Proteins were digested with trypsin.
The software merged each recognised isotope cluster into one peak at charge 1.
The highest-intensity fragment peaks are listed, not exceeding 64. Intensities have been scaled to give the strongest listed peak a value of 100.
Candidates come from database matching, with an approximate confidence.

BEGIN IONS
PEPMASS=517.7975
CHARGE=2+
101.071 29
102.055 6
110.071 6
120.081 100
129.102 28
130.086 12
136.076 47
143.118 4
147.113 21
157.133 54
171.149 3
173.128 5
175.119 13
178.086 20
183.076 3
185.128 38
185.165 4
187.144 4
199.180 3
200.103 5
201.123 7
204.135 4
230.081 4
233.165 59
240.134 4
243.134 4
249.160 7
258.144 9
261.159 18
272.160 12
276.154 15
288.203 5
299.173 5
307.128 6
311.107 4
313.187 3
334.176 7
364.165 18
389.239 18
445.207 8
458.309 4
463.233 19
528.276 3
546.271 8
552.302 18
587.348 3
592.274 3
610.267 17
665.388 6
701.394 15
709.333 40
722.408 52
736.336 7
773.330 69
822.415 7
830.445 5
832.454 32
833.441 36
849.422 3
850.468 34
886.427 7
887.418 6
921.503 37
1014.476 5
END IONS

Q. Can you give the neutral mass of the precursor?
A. Neutral mass = 2 × (m/z − 1.00728) = 1033.580 Da.

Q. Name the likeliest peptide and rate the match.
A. LAQGLYLEK - 99%

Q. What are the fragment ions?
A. 147.113: y(1)+, 276.154: y(2)+, 389.239: y(3)+, 552.302: y(4)+, 665.388: y(5)+, 722.408: y(6)+, 850.468: y(7)+, 921.503: y(8)+, 185.128: b(2)+, 313.187: b(3)+, 129.102: y(1)-H2O+, 130.086: y(1)-NH3+, 258.144: y(2)-H2O+, 832.454: y(7)-H2O+, 833.441: y(7)-NH3+, 157.133: a(2)+, 200.103: int AQ, 243.134: int LE, 299.173: int QGL, 334.176: int GLY, 101.071: Q immonium, 102.055: E immonium, 136.076: Y immonium

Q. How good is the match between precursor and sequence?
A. Theoretical m/z 517.7977; mass error -0.3 ppm.

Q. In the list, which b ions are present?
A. b2 and b3.

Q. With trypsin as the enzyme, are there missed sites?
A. Count: 0.

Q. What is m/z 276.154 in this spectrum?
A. The peak at m/z 276.154 belongs to y(2)+, i.e. the last 2 residues (EK), charge 1+.